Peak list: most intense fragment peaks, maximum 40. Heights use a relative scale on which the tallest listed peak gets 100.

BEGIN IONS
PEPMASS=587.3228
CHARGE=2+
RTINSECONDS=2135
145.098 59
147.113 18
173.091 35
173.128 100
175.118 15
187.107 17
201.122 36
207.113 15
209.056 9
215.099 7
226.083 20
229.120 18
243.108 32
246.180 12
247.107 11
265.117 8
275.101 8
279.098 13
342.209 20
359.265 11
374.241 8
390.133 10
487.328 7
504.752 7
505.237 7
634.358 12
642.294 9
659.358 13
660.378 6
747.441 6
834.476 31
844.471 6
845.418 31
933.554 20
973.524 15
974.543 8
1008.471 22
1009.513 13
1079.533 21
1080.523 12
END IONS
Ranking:
1) TVEDLELNIK | 99%
Elemental formula: C51H88N12O19
Calculated monoisotopic mass: 1172.6289 Da
Explained intensity: 28%
Cleavages seen: 5 of 9
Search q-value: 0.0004
Organism: Homo sapiens
Residues whose order the peaks leave open: T1-V2, D4-E6, N8-I9
Identified fragments:
ion	m/z
a2	173.128
b2	201.122
y1	147.113
y8	973.524
b9-H2O	1009.513
y3	374.241
y4	487.328
y7	844.471

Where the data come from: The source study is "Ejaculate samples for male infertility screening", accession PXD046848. Material from Homo sapiens was analysed. Ejaculate split; centrifugation separated seminal plasma and PBS-washed spermatozoa. SDS lysis, 1D-gel concentration, in-gel trypsin digestion. Nano-LC (Ultimate 3000) on a Q Exactive HF Orbitrap, label-free shotgun. Recorded for this sample: material: whole ejaculate; clinical group: healthy normozoospermic fertile. Digestion: trypsin. The peptides were measured on Q Exactive HF.